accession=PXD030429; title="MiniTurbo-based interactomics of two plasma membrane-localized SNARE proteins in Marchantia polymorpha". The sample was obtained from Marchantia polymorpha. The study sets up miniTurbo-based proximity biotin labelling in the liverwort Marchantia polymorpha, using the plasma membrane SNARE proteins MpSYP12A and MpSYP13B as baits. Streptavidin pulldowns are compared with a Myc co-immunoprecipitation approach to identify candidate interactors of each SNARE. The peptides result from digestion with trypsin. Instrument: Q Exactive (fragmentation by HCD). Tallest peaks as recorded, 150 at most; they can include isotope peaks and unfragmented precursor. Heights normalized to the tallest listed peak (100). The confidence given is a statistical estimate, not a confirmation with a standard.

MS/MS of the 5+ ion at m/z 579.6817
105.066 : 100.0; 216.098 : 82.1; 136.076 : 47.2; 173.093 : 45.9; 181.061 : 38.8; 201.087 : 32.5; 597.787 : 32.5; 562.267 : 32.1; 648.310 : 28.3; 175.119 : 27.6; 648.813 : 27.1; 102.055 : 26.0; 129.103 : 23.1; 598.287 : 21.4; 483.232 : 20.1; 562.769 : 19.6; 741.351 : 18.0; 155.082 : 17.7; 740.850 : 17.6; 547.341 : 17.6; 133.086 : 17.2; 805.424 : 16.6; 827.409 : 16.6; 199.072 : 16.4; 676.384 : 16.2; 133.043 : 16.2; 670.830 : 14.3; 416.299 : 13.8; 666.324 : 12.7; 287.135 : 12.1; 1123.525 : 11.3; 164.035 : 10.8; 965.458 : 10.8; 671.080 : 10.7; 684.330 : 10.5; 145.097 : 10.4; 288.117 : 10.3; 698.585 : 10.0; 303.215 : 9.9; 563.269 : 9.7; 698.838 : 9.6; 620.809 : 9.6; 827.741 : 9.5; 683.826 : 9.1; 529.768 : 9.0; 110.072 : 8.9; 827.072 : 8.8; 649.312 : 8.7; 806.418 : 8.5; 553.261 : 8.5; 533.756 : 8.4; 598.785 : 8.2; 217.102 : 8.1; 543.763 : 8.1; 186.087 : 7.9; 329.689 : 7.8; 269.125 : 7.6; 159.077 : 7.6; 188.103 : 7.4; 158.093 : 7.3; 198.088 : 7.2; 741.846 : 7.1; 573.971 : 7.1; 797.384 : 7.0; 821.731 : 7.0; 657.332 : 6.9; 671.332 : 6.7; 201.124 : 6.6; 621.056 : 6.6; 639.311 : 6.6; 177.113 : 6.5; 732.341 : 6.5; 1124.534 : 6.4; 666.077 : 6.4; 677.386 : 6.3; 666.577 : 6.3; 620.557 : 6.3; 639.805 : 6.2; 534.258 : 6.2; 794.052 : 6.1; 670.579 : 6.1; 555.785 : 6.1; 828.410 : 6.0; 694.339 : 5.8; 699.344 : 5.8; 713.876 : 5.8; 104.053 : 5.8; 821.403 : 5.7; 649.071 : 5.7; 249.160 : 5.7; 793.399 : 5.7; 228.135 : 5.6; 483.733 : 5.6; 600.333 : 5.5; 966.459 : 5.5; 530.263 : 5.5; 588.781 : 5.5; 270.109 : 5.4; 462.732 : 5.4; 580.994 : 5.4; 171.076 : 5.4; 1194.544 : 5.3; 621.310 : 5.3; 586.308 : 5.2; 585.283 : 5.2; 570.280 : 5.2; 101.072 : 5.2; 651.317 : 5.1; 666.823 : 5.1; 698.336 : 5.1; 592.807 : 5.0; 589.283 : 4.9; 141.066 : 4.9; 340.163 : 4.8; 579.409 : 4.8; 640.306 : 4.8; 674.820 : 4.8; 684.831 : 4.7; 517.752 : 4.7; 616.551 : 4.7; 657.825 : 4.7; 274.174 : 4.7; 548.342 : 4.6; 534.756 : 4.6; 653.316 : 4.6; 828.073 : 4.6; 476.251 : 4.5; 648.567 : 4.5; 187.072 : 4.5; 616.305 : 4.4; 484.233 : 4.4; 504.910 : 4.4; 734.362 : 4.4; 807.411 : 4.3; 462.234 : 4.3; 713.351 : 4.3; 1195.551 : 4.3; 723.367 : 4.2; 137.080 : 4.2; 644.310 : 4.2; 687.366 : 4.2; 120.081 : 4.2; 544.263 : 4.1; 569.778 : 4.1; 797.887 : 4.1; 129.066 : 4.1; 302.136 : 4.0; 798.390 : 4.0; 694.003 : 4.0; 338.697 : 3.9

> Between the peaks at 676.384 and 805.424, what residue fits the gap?
Difference 129.040, in line with glutamate (E) (residue mass 129.043).

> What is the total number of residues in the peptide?
Residues: 26.

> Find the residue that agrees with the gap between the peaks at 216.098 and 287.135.
The interval measures 71.037 and matches alanine (A), residue mass 71.037.

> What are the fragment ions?
Q immonium at 101.072, E immonium at 102.055, M immonium at 104.053, H immonium at 110.072, internal AG at 129.066, C(cam) immonium at 133.043, Y immonium at 136.076, Y immonium isotope at 137.080, internal TG-H2O at 141.066, internal AT-CO at 145.097, internal AT-H2O at 155.082, y1-NH3+ at 158.093, internal TG at 159.077, internal AT at 173.093, y1+ at 175.119, internal NA at 186.087, internal GE at 187.072, a2+ at 188.103, b2-H2O+ at 198.088, b2-NH3+ at 199.072, internal AE at 201.087, b2+ at 216.098, b2+ isotope at 217.102, internal LN at 228.135, b3-H2O+ at 269.125, b3-NH3+ at 270.109, y4++ at 274.174, b3+ at 287.135, internal ETG at 288.117, internal AET at 302.136, y2+ at 303.215, y5-H2O++ at 329.689, y5++ at 338.697, y3+ at 416.299, internal YLNA at 462.234, y7++ at 483.232, y7++ isotope at 483.733, y7++ 2nd isotope at 484.233, y8++ at 533.756, y8++ isotope at 534.258, y8++ 2nd isotope at 534.756, y4+ at 547.341, y4+ isotope at 548.342, y9-H2O++ at 553.261, y9++ at 562.267, y9++ isotope at 562.769, y9++ 2nd isotope at 563.269, b11++ at 569.778, b11++ isotope at 570.280, y10-H2O++ at 588.781, y10-H2O++ isotope at 589.283, y10++ at 597.787, y10++ isotope at 598.287, y10++ 2nd isotope at 598.785, y11-H2O++ at 639.311, y11++ at 648.310, y11++ isotope at 648.813, y11++ 2nd isotope at 649.312, b12++ at 651.317, y12-H2O++ at 674.820, y5+ at 676.384, y5+ isotope at 677.386, y12++ at 683.826, y12++ isotope at 684.330, y12++ 2nd isotope at 684.831, y13-NH3++ at 732.341, y13++ at 740.850, y13++ isotope at 741.351, y21+++ at 793.399, y14++ at 797.384, y14++ isotope at 797.887, y14++ 2nd isotope at 798.390, y6+ at 805.424, y22+++ at 827.072, y22+++ isotope at 827.409, y22+++ 2nd isotope at 827.741, y22+++ 3rd isotope at 828.073, y7+ at 965.458, y7+ isotope at 966.459, y9+ at 1123.525, y9+ isotope at 1124.534

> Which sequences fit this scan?
SQAETGEIKGHYLNATAGTC[Carbamidomethyl]EEMLKR
Conf.: 0.99

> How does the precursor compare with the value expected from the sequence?
The calculated m/z is 579.6812, so the error is +0.8 ppm.

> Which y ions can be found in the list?
y1, y2, y3, y4, y5, y6, y7, y8, y9, y10, y11, y12, y13, y14, y21 and y22.

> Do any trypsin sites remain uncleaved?
2, namely after K9 and K25.

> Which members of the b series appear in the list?
b2, b3, b11 and b12.